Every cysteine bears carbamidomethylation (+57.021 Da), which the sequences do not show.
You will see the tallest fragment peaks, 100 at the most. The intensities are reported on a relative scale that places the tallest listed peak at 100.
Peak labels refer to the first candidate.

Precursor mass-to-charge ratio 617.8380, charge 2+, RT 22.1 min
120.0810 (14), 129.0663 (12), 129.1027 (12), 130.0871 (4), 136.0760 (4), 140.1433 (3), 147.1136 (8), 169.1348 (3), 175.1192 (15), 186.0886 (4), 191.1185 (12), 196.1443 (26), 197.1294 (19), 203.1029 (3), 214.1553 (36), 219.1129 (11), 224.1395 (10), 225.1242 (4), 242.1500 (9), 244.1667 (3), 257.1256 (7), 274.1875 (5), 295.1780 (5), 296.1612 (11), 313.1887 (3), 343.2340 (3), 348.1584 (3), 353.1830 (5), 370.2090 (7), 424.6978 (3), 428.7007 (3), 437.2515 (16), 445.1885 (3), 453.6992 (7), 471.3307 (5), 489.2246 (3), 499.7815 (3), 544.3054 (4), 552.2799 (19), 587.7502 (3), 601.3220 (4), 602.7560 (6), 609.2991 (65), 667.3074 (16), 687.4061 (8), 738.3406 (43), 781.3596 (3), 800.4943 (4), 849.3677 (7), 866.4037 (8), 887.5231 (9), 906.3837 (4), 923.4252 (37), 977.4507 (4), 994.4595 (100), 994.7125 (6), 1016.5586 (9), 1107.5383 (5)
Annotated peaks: y1 147.1136; y3 343.2340; y4 471.3307; y6 687.4061; y7 800.4943; y8 887.5231; y9 1016.5586; y10^2 544.3054; b2 219.1129; b3 348.1584; y1-H2O 129.1027; y1-NH3 130.0871; y9-H2O^2 499.7815; a2 191.1185; F immonium 120.0810
Peptide candidates:
* FAQ[+0.9840]SLTDKPVK (confidence 90%)
Mods: deamidation on Q3 | Theoretical neutral mass: 1233.6605 Da | Matched intensity: 16% | Backbone bonds with an ion: 8 of 10 | Precursor neutral mass: 1233.661 Da

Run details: Protein cleavage by trypsin. Acquisition details: instrument LTQ Orbitrap Elite, fragmentation HCD.